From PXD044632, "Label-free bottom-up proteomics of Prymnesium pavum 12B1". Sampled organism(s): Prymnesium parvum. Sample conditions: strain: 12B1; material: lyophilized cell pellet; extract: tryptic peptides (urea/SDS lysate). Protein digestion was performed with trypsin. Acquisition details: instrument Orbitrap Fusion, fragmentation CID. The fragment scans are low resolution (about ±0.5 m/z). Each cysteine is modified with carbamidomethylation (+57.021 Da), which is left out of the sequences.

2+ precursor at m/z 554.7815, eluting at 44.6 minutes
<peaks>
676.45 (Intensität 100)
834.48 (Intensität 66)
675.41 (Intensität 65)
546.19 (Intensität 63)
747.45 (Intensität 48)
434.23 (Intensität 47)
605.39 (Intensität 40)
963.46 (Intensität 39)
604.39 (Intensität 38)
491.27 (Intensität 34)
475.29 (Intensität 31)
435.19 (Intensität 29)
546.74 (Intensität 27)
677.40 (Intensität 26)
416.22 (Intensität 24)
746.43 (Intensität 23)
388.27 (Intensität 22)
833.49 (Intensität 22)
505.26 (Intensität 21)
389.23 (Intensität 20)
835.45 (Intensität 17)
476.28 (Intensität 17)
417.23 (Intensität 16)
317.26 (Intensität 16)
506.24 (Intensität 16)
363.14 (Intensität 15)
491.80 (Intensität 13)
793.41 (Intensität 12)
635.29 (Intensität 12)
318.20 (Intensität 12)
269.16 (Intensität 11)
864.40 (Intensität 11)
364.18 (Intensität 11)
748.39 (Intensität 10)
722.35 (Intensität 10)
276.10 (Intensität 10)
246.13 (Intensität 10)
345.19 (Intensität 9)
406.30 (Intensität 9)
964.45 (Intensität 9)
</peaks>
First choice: AGFSAAESAAVK, secure, 99%
Mods: none
Precursor error: -6.8 ppm
Intensity explained: 46%
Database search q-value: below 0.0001
Source protein: Photosystem II 12 kDa extrinsic protein (AB1Y20_023184, A0AB34JD60)
Protein's organism: Prymnesium parvum
Measured neutral mass: 1107.548 Da
Order not shown by the fragments: A1-F3, V11-K12
Annotated peaks: y7 675.41 | parent-H2O++ 546.19 | b5 434.23 | y10-NH3 963.46 | y6 604.39 | y5 475.29 | b5-H2O 416.22 | y8 746.43 | y4 388.27 | y9 833.49 | b6 505.26 | y3 317.26 | b4 363.14 | b3 276.10 | y2 246.13 | b4-H2O 345.19 | a5 406.30 | y10-NH3 isotope 964.45